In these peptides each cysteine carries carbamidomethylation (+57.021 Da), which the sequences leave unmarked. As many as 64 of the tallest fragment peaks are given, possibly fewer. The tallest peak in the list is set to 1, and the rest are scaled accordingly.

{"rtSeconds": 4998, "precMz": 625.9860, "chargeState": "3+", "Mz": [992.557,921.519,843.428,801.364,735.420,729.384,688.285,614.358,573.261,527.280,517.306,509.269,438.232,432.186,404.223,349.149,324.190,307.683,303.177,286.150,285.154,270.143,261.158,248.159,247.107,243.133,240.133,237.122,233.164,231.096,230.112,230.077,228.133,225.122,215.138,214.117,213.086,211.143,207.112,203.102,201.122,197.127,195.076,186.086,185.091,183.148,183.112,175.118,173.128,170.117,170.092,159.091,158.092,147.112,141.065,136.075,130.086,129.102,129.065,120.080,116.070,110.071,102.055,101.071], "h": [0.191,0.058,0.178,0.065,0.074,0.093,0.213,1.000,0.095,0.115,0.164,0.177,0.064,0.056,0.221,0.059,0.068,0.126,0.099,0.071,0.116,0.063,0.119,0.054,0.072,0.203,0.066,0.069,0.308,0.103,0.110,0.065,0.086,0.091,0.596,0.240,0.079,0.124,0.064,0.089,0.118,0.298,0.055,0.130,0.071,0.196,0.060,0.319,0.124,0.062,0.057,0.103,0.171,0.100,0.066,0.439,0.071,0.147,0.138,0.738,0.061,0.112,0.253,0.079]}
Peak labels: 175.118 -> y1, 303.177 -> y2, 404.223 -> y3, 517.306 -> y4, 614.358 -> y5, 307.683 -> y5^2+, 729.384 -> y6, 843.428 -> y7, 243.133 -> b2, 527.280 -> b5, 158.092 -> y1-NH3, 286.150 -> y2-NH3, 225.122 -> b2-H2O, 324.190 -> b3-H2O, 438.232 -> b4-H2O, 509.269 -> b5-H2O, 102.055 -> a1, 215.138 -> a2, 183.148 -> internal PL-CO, 185.091 -> internal DP-CO, 186.086 -> internal NA, 203.102 -> internal TE-CO, 211.143 -> internal PL, 213.086 -> internal DP, 214.117 -> internal VN, 228.133 -> internal LN, 230.077 -> internal ND, 230.112 -> internal TQ, 231.096 -> internal TE, 285.154 -> internal VNA, 349.149 -> internal NAY, 101.071 -> Imm-Q, 136.075 -> Imm-Y
Proposed sequence: EIVNAYTELNDPLTQR - 99%
PTMs: none
Elemental formula: C81H130N22O29
Precursor mass error: -0.7 ppm
Intensity explained: 61%
Backbone bonds with an ion: 9 of 15
From protein: Lysine--tRNA ligase (Bma-kars-1, A0A0I9N4I6)
Species: Brugia malayi
Precursor neutral mass: 1874.936 Da
Stretches of unproven order: E1-I2, V3-A5, Y6-L9

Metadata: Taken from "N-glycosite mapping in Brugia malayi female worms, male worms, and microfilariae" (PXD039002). Sample: Brugia malayi. The study maps N-linked glycosylation sites across the proteome of the filarial parasite Brugia malayi at three host stages: adult female worms, adult male worms and microfilariae. Tryptic peptides were deglycosylated with PNGase F in 18O water, either without enrichment (total) or after Fbs1-GYR enrichment of N-glycopeptides. Each stage sample was a pooled lysate analysed in technical triplicate. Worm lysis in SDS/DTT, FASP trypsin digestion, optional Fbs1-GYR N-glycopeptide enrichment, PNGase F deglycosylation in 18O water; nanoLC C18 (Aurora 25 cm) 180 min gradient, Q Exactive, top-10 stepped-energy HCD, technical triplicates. Sample details: material: microfilariae; time: microfilariae; treatment: PNGase F deglycosylation in 18O water; extract: total tryptic peptides (no enrichment). Enzyme used for proteolysis: trypsin. The mass spectrometer used was Q Exactive, with HCD as the fragmentation method.